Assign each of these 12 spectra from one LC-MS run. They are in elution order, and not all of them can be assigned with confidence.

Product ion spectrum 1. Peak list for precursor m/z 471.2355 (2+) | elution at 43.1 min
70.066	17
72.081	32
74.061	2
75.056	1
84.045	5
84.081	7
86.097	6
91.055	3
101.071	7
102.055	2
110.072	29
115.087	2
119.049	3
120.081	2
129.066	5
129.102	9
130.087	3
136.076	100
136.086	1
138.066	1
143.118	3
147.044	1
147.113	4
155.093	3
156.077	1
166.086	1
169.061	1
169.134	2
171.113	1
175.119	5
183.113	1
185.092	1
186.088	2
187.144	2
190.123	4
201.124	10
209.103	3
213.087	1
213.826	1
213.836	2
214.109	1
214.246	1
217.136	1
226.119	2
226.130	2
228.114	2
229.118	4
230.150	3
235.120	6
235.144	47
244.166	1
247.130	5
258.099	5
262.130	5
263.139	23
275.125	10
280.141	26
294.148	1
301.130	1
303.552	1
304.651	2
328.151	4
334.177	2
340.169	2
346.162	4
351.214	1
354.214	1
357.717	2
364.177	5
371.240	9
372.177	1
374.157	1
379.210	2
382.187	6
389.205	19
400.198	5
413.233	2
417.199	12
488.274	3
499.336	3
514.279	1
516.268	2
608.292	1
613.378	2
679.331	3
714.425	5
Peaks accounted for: -
Proposed peptide: not identified
Precursor neutral mass: 940.456 Da

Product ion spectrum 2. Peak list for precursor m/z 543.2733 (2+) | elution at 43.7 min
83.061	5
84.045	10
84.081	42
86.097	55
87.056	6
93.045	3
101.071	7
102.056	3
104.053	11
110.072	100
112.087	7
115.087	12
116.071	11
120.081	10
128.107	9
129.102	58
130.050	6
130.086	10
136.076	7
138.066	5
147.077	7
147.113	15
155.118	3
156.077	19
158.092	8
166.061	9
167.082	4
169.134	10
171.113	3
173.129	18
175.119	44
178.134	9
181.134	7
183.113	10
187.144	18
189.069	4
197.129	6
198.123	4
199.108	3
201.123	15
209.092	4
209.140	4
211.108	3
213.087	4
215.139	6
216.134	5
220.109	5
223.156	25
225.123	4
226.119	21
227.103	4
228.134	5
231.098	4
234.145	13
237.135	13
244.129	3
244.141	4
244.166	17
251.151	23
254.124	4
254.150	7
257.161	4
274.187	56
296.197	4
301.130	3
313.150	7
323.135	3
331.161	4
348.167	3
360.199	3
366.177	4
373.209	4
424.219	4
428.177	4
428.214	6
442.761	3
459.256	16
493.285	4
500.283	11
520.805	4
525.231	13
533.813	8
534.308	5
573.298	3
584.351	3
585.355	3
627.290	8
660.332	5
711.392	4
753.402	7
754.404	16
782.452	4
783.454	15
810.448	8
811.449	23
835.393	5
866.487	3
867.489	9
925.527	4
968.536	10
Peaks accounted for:
147.113  y1
234.145  y2
459.256  y4
573.298  y5
835.393  y7
251.151  b2
366.177  b3
627.290  b5
129.102  y1-H2O
130.086  y1-NH3
216.134  y2-H2O
348.167  b3-H2O
223.156  a2
313.150  internal-PQS
84.045  imm(Q-NH3)
84.081  imm(K-NH3)
86.097  imm(L/I)
87.056  imm(N)
101.071  imm(Q)
110.072  imm(H)
120.081  imm(F)
Proposed peptide: HLN[Deamidated]FNPQSK
Match probability: 80%
Other contenders: none close
Precursor neutral mass: 1084.532 Da

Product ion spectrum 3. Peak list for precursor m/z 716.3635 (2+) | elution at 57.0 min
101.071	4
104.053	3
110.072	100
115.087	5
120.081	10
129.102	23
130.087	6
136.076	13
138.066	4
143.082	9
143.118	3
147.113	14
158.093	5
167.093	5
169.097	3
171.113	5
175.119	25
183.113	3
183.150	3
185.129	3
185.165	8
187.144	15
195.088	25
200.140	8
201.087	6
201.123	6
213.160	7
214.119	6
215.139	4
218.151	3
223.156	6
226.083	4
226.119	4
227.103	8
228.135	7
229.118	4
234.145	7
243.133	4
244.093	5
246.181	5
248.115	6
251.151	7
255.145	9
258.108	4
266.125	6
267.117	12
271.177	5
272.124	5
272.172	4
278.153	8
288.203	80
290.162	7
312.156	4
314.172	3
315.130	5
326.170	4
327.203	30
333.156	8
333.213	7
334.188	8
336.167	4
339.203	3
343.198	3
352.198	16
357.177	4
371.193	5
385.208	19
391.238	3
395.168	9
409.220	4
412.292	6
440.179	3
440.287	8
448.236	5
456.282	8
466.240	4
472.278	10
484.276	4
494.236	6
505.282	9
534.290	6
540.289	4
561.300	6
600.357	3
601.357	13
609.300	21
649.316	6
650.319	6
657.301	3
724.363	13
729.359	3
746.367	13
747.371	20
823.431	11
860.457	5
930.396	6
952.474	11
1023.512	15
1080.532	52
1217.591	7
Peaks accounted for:
175.119  y1
288.203  y2
561.300  y5
724.363  y6
823.431  y7
952.474  y8
1023.512  y9
1080.532  y10
1217.591  y11
215.139  b2
352.198  b3
409.220  b4
609.300  b6
158.093  y1-NH3
271.177  y2-NH3
334.188  b3-H2O
187.144  a2
167.093  internal-HG-CO
195.088  internal-HG
201.087  internal-AE
201.123  internal-EV-CO
223.156  internal-LH-CO
229.118  internal-EV
251.151  internal-LH
258.108  internal-GAE
266.125  internal-HGA
357.177  internal-GAEV
395.168  internal-HGAE
110.072  imm(H)
136.076  imm(Y)
Proposed peptide: TLHGAEVYASDLR
Match probability: 99%
Other contenders: none close
Elemental formula: C62H98N18O21
Monoisotopic mass: 1430.7154 Da
Cleavages seen: 9 of 12
Organism: Staphylococcus aureus
Precursor neutral mass: 1430.712 Da

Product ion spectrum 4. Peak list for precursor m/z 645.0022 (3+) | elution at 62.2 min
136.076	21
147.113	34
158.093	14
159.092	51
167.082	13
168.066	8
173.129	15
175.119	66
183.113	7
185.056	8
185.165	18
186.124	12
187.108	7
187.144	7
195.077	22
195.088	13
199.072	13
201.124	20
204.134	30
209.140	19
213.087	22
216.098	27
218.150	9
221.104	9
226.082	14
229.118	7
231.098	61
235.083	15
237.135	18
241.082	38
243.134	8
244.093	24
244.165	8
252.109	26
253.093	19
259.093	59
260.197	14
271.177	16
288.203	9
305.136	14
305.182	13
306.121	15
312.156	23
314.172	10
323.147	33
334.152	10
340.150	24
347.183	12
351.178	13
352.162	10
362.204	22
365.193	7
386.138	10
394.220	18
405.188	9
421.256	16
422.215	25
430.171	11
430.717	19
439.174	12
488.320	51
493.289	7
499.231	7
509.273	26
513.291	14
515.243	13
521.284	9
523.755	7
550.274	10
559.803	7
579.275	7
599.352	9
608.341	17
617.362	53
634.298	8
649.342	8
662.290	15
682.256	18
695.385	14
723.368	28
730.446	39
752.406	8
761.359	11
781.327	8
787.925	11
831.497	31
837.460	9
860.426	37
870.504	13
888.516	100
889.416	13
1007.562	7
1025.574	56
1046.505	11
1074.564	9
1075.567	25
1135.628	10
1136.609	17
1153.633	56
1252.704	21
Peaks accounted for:
175.119  y1
288.203  y2
488.320  y4
617.362  y5
730.446  y6
831.497  y7
888.516  y8
1025.574  y9
513.291  y9++
1153.633  y10
1252.704  y11
695.385  y12++
752.406  y13++
787.925  y14++
837.460  y15++
259.093  b2
158.093  y1-NH3
271.177  y2-NH3
599.352  y5-H2O
870.504  y8-H2O
1007.562  y9-H2O
1135.628  y10-H2O
1136.609  y10-NH3
241.082  b2-H2O
340.150  b3-H2O
662.290  b6-H2O
761.359  b7-H2O
889.416  b8-H2O
231.098  a2
173.129  internal-SI-CO
183.113  internal-SI-H2O
195.088  internal-HG
201.124  internal-SI
209.140  internal-HV-CO
229.118  internal-EV
237.135  internal-HV
243.134  internal-IE
252.109  internal-NH
323.147  internal-ANH
351.178  internal-NHV
365.193  internal-HVQ
422.215  internal-VANH
Proposed peptide: EEVANHVQHGTIESILR isolated at M+1
Match probability: 99%
Other contenders: none close
Elemental formula: C82H134N26O28
Monoisotopic mass: 1930.9861 Da
Cleavages seen: 14 of 16
Precursor neutral mass: 1931.985 Da (M+1 peak)

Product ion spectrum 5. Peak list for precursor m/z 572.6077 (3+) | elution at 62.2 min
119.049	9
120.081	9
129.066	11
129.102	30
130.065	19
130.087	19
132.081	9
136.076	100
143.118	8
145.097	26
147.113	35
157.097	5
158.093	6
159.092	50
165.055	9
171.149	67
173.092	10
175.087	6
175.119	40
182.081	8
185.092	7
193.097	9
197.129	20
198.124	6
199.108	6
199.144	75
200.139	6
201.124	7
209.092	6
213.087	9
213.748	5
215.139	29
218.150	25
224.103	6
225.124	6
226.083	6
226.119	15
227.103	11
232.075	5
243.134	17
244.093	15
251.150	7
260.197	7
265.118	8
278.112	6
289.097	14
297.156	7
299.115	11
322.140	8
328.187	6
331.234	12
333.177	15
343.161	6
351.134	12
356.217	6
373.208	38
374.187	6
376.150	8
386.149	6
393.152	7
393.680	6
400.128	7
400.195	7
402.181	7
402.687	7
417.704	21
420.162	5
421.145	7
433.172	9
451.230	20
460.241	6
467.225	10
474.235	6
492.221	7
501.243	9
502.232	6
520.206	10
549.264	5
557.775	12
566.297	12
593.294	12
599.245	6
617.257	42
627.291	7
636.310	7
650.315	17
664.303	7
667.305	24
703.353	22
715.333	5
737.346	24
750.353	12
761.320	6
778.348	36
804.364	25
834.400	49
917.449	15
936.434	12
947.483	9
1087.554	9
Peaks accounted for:
175.119  y1
451.230  y3
226.119  y3++
667.305  y5
804.364  y6
402.687  y6++
917.449  y7
1087.554  y9
173.092  b2
158.093  y1-NH3
393.680  y6-H2O++
715.333  y12-NH3++
145.097  a2
120.081  imm(F)
Proposed peptide: TAPQC[Carbamidomethyl]AGIIHTDFER
Match probability: 85%
Other contenders: none close
Elemental formula: C73H114N22O24S
Monoisotopic mass: 1714.8097 Da
Cleavages seen: 7 of 14
Precursor neutral mass: 1714.801 Da

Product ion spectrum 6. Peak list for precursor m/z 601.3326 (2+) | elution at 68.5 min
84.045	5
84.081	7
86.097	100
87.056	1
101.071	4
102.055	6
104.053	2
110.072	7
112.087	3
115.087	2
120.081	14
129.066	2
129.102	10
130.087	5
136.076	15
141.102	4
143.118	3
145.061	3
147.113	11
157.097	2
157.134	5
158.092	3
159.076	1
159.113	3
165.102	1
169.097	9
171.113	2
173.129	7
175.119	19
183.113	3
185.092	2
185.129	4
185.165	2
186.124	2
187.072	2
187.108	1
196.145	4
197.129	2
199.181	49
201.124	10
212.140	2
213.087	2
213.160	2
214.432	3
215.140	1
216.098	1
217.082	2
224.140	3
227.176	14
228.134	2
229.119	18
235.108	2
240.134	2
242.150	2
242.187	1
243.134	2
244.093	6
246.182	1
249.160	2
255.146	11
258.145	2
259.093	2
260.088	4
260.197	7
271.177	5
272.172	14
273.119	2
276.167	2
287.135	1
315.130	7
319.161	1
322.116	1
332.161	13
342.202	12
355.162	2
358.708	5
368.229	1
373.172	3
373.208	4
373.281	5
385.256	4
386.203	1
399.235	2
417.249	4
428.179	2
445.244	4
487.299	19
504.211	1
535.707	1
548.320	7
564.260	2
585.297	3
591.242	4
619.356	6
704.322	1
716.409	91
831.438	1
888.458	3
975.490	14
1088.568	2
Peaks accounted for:
175.119  y1
272.172  y2
385.256  y3
548.320  y4
619.356  y5
716.409  y6
358.708  y6++
831.438  y7
888.458  y8
975.490  y9
1088.568  y10
227.176  b2
158.092  y1-NH3
255.146  y2-NH3
368.229  y3-NH3
199.181  a2
141.102  internal-PA-CO
145.061  internal-SG
169.097  internal-PA
173.129  internal-LS-CO
183.113  internal-LS-H2O
185.092  internal-DP-CO
201.124  internal-LS
213.087  internal-DP
235.108  internal-AY
240.134  internal-LSG-H2O
258.145  internal-LSG
260.088  internal-SGD
332.161  internal-PAY
373.172  internal-LSGD
445.244  internal-PAYI
86.097  imm(L/I)
112.087  imm(R-NH3)
136.076  imm(Y)
Proposed peptide: LLSGDPAYIPR
Match probability: 99%
Other contenders: none close
Elemental formula: C55H88N14O16
Monoisotopic mass: 1200.6503 Da
Cleavages seen: 10 of 10
Organism: Staphylococcus aureus
Precursor neutral mass: 1200.651 Da

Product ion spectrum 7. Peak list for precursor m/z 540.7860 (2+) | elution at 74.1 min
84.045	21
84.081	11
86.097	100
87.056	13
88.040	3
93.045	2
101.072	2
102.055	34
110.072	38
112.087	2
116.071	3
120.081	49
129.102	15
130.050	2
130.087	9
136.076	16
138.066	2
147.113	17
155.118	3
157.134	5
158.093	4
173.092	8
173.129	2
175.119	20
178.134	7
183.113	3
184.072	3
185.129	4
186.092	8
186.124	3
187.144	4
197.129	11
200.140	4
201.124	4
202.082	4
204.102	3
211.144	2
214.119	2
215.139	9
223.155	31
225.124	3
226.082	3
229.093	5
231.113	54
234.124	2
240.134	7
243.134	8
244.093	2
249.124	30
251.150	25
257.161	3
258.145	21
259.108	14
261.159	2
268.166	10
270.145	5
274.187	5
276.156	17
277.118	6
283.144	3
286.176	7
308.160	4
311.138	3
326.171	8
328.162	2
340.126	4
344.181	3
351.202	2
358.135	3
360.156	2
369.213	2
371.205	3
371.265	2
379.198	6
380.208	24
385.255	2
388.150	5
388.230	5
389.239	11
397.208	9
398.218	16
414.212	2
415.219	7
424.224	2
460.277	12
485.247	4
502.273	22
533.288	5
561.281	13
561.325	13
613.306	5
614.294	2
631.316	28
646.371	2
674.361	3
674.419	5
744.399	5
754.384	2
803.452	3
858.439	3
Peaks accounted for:
147.113  y1
276.156  y2
389.239  y3
460.277  y4
561.325  y5
803.452  y7
277.118  b2
129.102  y1-H2O
130.087  y1-NH3
258.145  y2-H2O
259.108  b2-H2O
388.150  b3-H2O
102.055  a1
249.124  a2
268.166  internal-LTA-H2O
286.176  internal-LTA
326.171  internal-ELT-H2O
344.181  internal-ELT
415.219  internal-ELTA
84.045  imm(E-H2O)
84.081  imm(K-NH3)
86.097  imm(L/I)
120.081  imm(F)
Proposed peptide: EFELTAIEK isolated at M+1
Match probability: 99%
Other contenders: none close
Elemental formula: C49H78N10O17
Monoisotopic mass: 1078.5546 Da
Cleavages seen: 6 of 8
Precursor neutral mass: 1079.557 Da (M+1 peak)

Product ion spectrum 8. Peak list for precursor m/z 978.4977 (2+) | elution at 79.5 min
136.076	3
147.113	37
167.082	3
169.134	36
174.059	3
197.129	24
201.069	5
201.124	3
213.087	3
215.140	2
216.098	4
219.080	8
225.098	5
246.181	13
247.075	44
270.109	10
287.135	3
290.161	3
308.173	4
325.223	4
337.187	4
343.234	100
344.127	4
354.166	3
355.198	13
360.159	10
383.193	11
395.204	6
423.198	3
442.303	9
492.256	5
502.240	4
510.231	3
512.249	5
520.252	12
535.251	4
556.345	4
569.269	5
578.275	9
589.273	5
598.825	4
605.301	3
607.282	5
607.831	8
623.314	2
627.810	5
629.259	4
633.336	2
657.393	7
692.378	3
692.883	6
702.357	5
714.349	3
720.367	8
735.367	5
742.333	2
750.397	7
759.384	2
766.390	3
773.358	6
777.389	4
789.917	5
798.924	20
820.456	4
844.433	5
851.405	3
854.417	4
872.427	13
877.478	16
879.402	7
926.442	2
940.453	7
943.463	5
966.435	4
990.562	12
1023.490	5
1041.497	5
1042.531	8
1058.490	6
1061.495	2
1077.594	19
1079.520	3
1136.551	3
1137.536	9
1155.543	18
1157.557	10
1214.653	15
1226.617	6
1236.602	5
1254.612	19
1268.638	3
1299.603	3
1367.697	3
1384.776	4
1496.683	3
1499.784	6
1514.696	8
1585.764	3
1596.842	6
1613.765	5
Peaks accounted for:
147.113  y1
246.181  y2
343.234  y3
442.303  y4
556.345  y5
657.393  y6
820.456  y7
877.478  y8
990.562  y9
1077.594  y10
1214.653  y11
607.831  y11++
692.883  y13++
1499.784  y14
750.397  y14++
1596.842  y15
798.924  y15++
247.075  b2
360.159  b3
629.259  b6
879.402  b8
966.435  b9
1079.520  b10
1136.551  b11
1299.603  b12
1514.696  b14
1613.765  b15
325.223  y3-H2O
598.825  y11-H2O++
789.917  y15-H2O++
1496.683  b14-H2O
219.080  a2
851.405  a8
1585.764  a15
169.134  internal-VP-CO
197.129  internal-VP
201.124  internal-SL
213.087  internal-PN[Deamidated]
216.098  internal-TN
225.098  internal-HS
270.109  internal-PN[Deamidated]G
308.173  internal-GIH
383.193  internal-LPN[Deamidated]G
395.204  internal-GIHS
423.198  internal-N[Deamidated]GIH
520.252  internal-PN[Deamidated]GIH
607.282  internal-PN[Deamidated]GIHS
136.076  imm(Y)
Proposed peptide: MDLPN[Deamidated]GIHSLGYTNVPVK
Match probability: 99%
Other contenders: none close
Elemental formula: C87H138N22O27S
Monoisotopic mass: 1954.9822 Da
Cleavages seen: 16 of 17
Organism: Staphylococcus aureus
Precursor neutral mass: 1954.981 Da

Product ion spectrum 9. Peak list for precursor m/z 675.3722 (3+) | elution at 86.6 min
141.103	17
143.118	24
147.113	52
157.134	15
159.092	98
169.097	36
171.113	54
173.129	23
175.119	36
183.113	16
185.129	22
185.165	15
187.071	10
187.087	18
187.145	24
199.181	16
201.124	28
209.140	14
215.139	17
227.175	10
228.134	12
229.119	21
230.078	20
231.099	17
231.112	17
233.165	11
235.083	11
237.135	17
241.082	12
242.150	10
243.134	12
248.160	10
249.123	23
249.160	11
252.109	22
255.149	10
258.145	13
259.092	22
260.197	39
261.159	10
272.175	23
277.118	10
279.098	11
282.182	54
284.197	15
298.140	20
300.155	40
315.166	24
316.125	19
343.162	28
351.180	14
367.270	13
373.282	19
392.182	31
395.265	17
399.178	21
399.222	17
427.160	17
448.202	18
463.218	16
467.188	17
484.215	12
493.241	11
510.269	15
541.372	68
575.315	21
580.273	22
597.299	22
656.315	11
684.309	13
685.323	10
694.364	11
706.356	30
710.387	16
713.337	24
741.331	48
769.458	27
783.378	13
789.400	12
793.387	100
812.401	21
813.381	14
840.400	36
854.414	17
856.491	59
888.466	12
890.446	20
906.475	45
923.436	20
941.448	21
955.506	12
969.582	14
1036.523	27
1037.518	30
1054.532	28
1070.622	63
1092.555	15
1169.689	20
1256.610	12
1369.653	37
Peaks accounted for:
147.113  y1
260.197  y2
373.282  y3
187.145  y3++
541.372  y5
769.458  y8
856.491  y9
969.582  y10
1070.622  y11
1169.689  y12
955.506  y19++
171.113  b2
228.134  b3
343.162  b4
854.414  b8
1054.532  b10
1036.523  b10-H2O
143.118  a2
315.166  a4
230.078  internal-GGD
258.145  internal-ISG
282.182  internal-PAL
316.125  internal-SGGN
351.180  internal-NHV
395.265  internal-PALI
399.178  internal-FNH
1037.518  b10-H2O 13C
Proposed peptide: IGGDLFNHVTISGGNPALIK isolated at M+1
Match probability: 99%
Other contenders: none close
Elemental formula: C91H147N25O27
Monoisotopic mass: 2022.0898 Da
Cleavages seen: 13 of 19
Precursor neutral mass: 2023.095 Da (M+1 peak)

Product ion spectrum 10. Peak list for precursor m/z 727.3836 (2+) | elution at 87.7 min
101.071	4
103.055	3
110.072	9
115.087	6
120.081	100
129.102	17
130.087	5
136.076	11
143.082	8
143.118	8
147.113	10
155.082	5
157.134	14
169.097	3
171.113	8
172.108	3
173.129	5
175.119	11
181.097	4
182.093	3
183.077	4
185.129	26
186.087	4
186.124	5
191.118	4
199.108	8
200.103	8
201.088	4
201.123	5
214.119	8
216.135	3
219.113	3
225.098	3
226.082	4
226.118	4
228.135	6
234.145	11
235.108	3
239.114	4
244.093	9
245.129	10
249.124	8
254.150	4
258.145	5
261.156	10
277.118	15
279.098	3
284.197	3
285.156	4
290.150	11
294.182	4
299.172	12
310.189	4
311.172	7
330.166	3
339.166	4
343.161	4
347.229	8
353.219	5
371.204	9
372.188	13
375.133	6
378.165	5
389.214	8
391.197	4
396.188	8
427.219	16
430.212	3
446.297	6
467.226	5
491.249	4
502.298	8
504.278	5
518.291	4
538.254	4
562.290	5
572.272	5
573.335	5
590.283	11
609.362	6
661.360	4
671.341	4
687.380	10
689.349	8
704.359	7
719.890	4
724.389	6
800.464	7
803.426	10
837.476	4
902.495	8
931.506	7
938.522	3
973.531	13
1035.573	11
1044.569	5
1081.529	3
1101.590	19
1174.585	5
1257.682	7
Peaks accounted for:
147.113  y1
234.145  y2
347.229  y3
446.297  y4
609.362  y5
724.389  y6
837.476  y7
938.522  y8
1035.573  y9
518.291  y9++
143.082  b2
290.150  b3
129.102  y1-H2O
130.087  y1-NH3
216.135  y2-H2O
115.087  a2
330.166  internal-TLD
378.165  internal-DYV
427.219  internal-PTLD
491.249  internal-LDYV
590.283  internal-PTLDY
689.349  internal-PTLDYV
120.081  imm(F)
136.076  imm(Y)
Proposed peptide: AAFEPTLDYVISK
Match probability: 99%
Other contenders: none close
Elemental formula: C68H104N14O21
Monoisotopic mass: 1452.7500 Da
Cleavages seen: 11 of 12
Organism: Staphylococcus aureus
Precursor neutral mass: 1452.753 Da

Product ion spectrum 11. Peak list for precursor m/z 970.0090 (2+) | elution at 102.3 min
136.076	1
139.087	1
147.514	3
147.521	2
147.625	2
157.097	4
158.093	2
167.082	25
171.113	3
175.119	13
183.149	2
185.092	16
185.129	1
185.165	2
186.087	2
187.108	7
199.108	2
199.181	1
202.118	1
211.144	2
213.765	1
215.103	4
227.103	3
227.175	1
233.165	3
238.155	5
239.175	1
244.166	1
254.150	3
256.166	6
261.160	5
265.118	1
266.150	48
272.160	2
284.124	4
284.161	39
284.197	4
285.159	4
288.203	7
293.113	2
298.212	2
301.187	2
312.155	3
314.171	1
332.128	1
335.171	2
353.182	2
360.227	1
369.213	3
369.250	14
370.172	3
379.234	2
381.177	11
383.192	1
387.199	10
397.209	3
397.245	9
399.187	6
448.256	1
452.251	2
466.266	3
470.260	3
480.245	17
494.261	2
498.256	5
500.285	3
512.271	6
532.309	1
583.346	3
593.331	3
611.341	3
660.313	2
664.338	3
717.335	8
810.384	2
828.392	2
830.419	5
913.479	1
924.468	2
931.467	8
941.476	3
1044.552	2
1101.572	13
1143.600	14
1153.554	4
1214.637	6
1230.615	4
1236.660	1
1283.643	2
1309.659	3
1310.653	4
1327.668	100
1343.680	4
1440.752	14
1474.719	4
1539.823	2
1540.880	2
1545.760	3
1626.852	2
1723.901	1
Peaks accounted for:
175.119  y1
387.199  y3
500.285  y4
660.313  y5
717.335  y6
830.419  y7
931.467  y8
1044.552  y9
1101.572  y10
1230.615  y11
1327.668  y12
664.338  y12++
1440.752  y13
1539.823  y14
1626.852  y15
1723.901  y16
215.103  b2
312.155  b3
399.187  b4
498.256  b5
611.341  b6
158.093  y1-NH3
370.172  y3-NH3
1309.659  y12-H2O
1310.653  y12-NH3
381.177  b4-H2O
480.245  b5-H2O
593.331  b6-H2O
187.108  a2
284.161  a3
470.260  a5
583.346  a6
157.097  internal-PS-CO
167.082  internal-PS-H2O
171.113  internal-GL
183.149  internal-IP-CO
185.092  internal-PS
199.108  internal-PE-CO
211.144  internal-IP
227.103  internal-PE
254.150  internal-GLT-H2O
272.160  internal-GLT
284.124  internal-PEG
397.209  internal-IPEG
397.245  internal-PSVI
Proposed peptide: DVPSVIPEGLTLGC[Carbamidomethyl]IPDR isolated at M+1
Match probability: 99%
Other contenders: none close
Elemental formula: C84H140N22O28S
Monoisotopic mass: 1936.9928 Da
Cleavages seen: 15 of 17
Organism: Staphylococcus aureus
Precursor neutral mass: 1938.003 Da (M+1 peak)

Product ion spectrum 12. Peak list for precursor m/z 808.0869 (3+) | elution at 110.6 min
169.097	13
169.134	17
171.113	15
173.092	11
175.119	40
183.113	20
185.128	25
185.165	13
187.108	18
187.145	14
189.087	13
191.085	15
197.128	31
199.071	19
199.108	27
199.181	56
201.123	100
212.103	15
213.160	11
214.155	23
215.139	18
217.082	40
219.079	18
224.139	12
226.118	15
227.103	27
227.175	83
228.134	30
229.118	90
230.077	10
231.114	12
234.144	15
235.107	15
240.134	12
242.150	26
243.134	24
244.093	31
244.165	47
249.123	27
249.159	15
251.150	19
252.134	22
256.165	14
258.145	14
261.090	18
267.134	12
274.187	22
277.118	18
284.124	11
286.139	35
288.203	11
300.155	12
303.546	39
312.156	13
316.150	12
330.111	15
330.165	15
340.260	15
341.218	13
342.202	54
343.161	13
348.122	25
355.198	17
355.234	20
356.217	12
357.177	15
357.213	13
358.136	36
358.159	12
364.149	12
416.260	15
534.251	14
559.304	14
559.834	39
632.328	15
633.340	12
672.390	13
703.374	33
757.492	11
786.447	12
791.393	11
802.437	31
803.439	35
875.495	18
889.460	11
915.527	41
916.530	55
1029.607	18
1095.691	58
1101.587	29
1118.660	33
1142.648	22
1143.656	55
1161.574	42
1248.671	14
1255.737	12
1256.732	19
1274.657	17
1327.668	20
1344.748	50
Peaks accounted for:
244.165  y2
187.108  y3++
559.304  y5
672.390  y6
1118.660  y10
559.834  y10++
1344.748  y12
229.118  b2
342.202  b3
355.198  y3-H2O
201.123  a2
312.156  internal-LES-H2O
316.150  internal-SVE
330.111  internal-ESM-H2O
330.165  internal-LES
340.260  internal-IIL
348.122  internal-ESM
356.217  internal-ILE
Proposed peptide: DIILESMEFPEPVIHLSVEPK
Match probability: 85%
Other contenders: none close
Elemental formula: C111H176N24O34S
Monoisotopic mass: 2421.2501 Da
Cleavages seen: 8 of 20
Precursor neutral mass: 2421.239 Da

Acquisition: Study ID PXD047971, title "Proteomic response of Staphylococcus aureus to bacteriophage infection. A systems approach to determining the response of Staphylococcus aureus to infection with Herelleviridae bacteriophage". The sample material stems from Staphylococcus aureus. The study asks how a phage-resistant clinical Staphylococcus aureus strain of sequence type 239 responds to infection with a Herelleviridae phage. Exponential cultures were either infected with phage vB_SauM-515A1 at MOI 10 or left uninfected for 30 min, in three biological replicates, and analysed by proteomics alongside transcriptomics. Cells were lysed with lysostaphin and deoxycholate, reduced with TCEP, alkylated with chloroacetamide, precipitated with chloroform-methanol, digested with trypsin and desalted on C18. Analysis was by nanoLC reversed-phase C18 on a Q Exactive HF-X with nano-ESI. Recorded for this sample: strain: SA191REV (sequence type 239); material: cells; medium: LB. The proteins underwent trypsin digestion.